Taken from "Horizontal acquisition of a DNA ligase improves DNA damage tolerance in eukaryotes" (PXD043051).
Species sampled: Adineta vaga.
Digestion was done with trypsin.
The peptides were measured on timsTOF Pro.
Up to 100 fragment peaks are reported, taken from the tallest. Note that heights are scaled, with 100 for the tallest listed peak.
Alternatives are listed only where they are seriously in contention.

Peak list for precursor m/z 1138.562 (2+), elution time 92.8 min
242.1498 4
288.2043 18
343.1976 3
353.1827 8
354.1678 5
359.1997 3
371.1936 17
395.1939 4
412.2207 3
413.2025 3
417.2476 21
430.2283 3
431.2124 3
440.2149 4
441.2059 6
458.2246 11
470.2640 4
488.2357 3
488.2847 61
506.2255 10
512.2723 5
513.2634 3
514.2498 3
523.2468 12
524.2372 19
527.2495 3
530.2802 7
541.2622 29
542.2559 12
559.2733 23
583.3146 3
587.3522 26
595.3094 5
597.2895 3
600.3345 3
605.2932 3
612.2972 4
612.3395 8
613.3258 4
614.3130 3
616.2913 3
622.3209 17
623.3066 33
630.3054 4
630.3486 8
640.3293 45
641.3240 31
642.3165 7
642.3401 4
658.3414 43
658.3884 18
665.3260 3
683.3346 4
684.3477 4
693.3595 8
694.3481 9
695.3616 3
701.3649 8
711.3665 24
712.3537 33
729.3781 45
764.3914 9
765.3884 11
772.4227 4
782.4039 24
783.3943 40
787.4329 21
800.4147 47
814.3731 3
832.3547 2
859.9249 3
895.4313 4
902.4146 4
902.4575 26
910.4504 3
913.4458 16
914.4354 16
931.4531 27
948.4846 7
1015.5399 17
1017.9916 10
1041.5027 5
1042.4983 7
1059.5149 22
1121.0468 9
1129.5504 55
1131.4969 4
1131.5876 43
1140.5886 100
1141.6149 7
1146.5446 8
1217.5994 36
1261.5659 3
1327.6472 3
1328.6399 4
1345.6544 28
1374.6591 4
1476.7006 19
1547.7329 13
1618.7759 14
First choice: QLESTVAAMQADLDEAITELK
Posterior probability: 0.90
Lower-ranked matches: nothing close
Monoisotopic mass: 2275.1253 Da
Share of listed intensity explained: 43%
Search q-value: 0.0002
Observed mass: 2275.109 Da
Order not fixed by the main ion series: Q1-L2, A11-K21
Annotated peaks:
1017.9916  y19^2
242.1498  b2
371.1936  b3
458.2246  b4
559.2733  b5
658.3414  b6
729.3781  b7
800.4147  b8
931.4531  b9
1059.5149  b10
1328.6399  y12-NH3
765.3884  y14-H2O^2
353.1827  b3-H2O
354.1678  b3-NH3
440.2149  b4-H2O
541.2622  b5-H2O
640.3293  b6-H2O
711.3665  b7-H2O
712.3537  b7-NH3
782.4039  b8-H2O
783.3943  b8-NH3
913.4458  b9-H2O
914.4354  b9-NH3
1041.5027  b10-H2O
1042.4983  b10-NH3
343.1976  a3
430.2283  a4
630.3486  a6
772.4227  a8
1129.5504  parent-H2O^2
431.2124  internal LEST